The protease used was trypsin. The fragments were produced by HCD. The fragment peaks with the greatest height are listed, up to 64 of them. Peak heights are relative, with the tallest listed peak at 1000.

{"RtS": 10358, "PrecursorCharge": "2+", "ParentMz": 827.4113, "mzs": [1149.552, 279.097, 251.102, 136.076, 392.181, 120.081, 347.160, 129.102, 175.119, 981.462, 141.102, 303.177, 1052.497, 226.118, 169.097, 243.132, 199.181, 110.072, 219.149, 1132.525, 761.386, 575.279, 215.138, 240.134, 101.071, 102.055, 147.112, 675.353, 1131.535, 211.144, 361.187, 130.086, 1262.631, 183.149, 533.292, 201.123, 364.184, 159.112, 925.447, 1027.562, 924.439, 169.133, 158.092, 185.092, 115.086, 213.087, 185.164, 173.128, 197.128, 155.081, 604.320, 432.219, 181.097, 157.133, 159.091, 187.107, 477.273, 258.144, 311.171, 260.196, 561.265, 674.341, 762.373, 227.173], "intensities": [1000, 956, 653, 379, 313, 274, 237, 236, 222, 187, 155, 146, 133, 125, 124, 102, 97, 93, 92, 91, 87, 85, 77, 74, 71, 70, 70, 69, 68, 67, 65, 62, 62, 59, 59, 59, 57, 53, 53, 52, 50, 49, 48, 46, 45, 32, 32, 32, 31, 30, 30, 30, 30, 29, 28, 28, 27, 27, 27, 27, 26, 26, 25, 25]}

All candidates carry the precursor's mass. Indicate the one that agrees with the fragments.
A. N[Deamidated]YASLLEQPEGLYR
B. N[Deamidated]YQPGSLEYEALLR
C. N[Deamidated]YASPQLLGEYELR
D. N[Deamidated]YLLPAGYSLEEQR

Answer: D (N[Deamidated]YLLPAGYSLEEQR). Series b and y, matched ions: 2 for A, 2 for B, 2 for C and 13 for D.

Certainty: 0.99
Ion assignments:
101.07  Imm-Q
102.06  Imm-E
136.08  Imm-Y
141.10  internal PA-CO
158.09  y1-NH3
169.10  internal PA
173.13  internal SL-CO
175.12  y1
183.15  internal LP-CO
199.18  internal LL-CO
201.12  internal SL
211.14  internal LP
215.14  internal LE-CO
226.12  internal PAG
227.17  internal LL
243.13  internal LE
251.10  a2
279.10  b2
303.18  y2
364.18  a3
392.18  b3
432.22  y3
561.27  y4
575.28  y10++
674.34  y5
924.44  y7
925.45  y7 isotope
981.46  y8
1052.50  y9
1131.54  y10-H2O
1132.53  y10-NH3
1149.55  y10
1262.63  y11